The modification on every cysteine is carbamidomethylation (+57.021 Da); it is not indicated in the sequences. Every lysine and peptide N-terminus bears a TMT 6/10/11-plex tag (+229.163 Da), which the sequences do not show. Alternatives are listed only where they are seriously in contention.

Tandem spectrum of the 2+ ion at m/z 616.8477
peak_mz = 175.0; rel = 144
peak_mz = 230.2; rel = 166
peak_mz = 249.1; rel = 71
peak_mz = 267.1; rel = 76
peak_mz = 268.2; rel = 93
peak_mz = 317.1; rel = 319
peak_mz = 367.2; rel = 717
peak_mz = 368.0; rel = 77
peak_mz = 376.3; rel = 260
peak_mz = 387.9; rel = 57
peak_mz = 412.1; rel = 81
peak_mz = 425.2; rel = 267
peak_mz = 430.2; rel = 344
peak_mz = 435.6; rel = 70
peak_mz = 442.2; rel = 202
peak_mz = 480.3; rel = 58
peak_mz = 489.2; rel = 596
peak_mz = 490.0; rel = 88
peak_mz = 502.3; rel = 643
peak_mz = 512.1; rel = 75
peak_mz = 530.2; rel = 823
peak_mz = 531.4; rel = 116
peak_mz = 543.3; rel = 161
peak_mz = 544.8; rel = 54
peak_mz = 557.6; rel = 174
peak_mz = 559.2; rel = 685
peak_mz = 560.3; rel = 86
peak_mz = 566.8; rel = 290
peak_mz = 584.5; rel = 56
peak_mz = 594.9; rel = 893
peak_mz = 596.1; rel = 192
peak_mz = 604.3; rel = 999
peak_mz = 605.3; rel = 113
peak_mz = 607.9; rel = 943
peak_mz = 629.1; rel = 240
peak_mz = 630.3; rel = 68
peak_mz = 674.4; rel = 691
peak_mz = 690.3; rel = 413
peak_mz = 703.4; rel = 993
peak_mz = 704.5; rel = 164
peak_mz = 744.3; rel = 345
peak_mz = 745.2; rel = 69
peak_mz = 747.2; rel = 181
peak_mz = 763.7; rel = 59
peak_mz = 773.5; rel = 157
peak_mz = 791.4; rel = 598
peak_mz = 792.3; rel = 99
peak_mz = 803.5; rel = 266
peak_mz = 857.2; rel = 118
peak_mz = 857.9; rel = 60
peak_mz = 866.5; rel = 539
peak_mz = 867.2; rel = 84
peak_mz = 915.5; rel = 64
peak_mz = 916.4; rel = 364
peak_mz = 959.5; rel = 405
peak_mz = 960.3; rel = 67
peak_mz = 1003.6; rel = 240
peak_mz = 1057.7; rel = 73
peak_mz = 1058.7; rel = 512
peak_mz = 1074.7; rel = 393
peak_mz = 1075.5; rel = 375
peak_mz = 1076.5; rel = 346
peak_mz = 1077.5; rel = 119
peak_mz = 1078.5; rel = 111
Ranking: {"SLEMTPAVR": "very strong, 99%"}
Chemical formula: C50[13C]4H94N13[15N]O16S
Monoisotopic mass: 1231.6797 Da
Precursor mass error: +0.9 ppm
Matched intensity: 32%
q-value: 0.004
Protein: Heme oxygenase 1 (HMOX1, P09601)
Location: 188-196
Order taken from the database: P6-A7
Ions assigned:
peak_mz = 175.0; rel = 144; id = y1
peak_mz = 230.2; rel = 166; id = ?
peak_mz = 249.1; rel = 71; id = ?
peak_mz = 267.1; rel = 76; id = ?
peak_mz = 268.2; rel = 93; id = ?
peak_mz = 317.1; rel = 319; id = b1
peak_mz = 367.2; rel = 717; id = ?
peak_mz = 368.0; rel = 77; id = ?
peak_mz = 376.3; rel = 260; id = ?
peak_mz = 387.9; rel = 57; id = ?
peak_mz = 412.1; rel = 81; id = b2-H2O
peak_mz = 425.2; rel = 267; id = y4-NH3
peak_mz = 430.2; rel = 344; id = b2
peak_mz = 435.6; rel = 70; id = ?
peak_mz = 442.2; rel = 202; id = y4
peak_mz = 480.3; rel = 58; id = ?
peak_mz = 489.2; rel = 596; id = ?
peak_mz = 490.0; rel = 88; id = ?
peak_mz = 502.3; rel = 643; id = ?
peak_mz = 512.1; rel = 75; id = ?
peak_mz = 530.2; rel = 823; id = ?
peak_mz = 531.4; rel = 116; id = ?
peak_mz = 543.3; rel = 161; id = y5
peak_mz = 544.8; rel = 54; id = ?
peak_mz = 557.6; rel = 174; id = ?
peak_mz = 559.2; rel = 685; id = b3
peak_mz = 560.3; rel = 86; id = b3 13C
peak_mz = 566.8; rel = 290; id = ?
peak_mz = 584.5; rel = 56; id = ?
peak_mz = 594.9; rel = 893; id = ?
peak_mz = 596.1; rel = 192; id = ?
peak_mz = 604.3; rel = 999; id = ?
peak_mz = 605.3; rel = 113; id = ?
peak_mz = 607.9; rel = 943; id = precursor-H2O++
peak_mz = 629.1; rel = 240; id = ?
peak_mz = 630.3; rel = 68; id = ?
peak_mz = 674.4; rel = 691; id = y6
peak_mz = 690.3; rel = 413; id = b4
peak_mz = 703.4; rel = 993; id = ?
peak_mz = 704.5; rel = 164; id = ?
peak_mz = 744.3; rel = 345; id = ?
peak_mz = 745.2; rel = 69; id = ?
peak_mz = 747.2; rel = 181; id = ?
peak_mz = 763.7; rel = 59; id = ?
peak_mz = 773.5; rel = 157; id = ?
peak_mz = 791.4; rel = 598; id = b5
peak_mz = 792.3; rel = 99; id = b5 13C
peak_mz = 803.5; rel = 266; id = ?
peak_mz = 857.2; rel = 118; id = ?
peak_mz = 857.9; rel = 60; id = ?
peak_mz = 866.5; rel = 539; id = ?
peak_mz = 867.2; rel = 84; id = ?
peak_mz = 915.5; rel = 64; id = ?
peak_mz = 916.4; rel = 364; id = y8
peak_mz = 959.5; rel = 405; id = b7
peak_mz = 960.3; rel = 67; id = b7 13C
peak_mz = 1003.6; rel = 240; id = ?
peak_mz = 1057.7; rel = 73; id = ?
peak_mz = 1058.7; rel = 512; id = ?
peak_mz = 1074.7; rel = 393; id = ?
peak_mz = 1075.5; rel = 375; id = ?
peak_mz = 1076.5; rel = 346; id = ?
peak_mz = 1077.5; rel = 119; id = ?
peak_mz = 1078.5; rel = 111; id = ?

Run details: Organism(s): Homo sapiens. Conditions of this sample: material: cell line lysate. Protease: trypsin. Setup: Orbitrap Fusion, CID. Fragment m/z values are accurate only to about 0.5.